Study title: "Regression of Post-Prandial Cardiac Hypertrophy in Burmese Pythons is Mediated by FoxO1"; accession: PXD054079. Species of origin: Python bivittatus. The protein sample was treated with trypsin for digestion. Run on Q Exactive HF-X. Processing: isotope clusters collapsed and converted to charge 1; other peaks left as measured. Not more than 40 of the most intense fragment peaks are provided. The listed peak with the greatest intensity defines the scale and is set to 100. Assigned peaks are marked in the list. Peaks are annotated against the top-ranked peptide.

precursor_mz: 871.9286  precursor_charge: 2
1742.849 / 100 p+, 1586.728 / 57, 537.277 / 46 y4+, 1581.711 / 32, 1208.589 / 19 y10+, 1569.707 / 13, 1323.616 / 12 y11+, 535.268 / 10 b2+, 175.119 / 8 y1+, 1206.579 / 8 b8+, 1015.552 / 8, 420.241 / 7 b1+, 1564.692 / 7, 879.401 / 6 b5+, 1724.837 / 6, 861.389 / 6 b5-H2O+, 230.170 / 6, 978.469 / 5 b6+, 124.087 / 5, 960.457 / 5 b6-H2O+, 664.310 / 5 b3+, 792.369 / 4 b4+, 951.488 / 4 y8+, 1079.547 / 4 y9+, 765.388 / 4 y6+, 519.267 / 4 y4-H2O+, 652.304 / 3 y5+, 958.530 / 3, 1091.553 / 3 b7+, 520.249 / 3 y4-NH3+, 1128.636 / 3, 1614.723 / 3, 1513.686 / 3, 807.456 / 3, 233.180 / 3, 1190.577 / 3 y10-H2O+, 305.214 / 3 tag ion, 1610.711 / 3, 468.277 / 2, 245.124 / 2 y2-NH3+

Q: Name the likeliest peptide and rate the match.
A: [TMTpro]-DDEQSVLDQFSR
P(correct): 0.99

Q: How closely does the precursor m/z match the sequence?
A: Calc. m/z 871.9295, error -1.0 ppm.

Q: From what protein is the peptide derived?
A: A-kinase anchor protein 2 isoform X4 (LOC103057419, A0A9F2PND9), residues 897 to 908.

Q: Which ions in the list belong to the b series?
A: b1, b2, b3, b4, b5, b6, b7 and b8.

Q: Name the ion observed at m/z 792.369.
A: The peak at m/z 792.369 is the ion b4+, which here means the first 4 residues (DDEQ), charge 1+.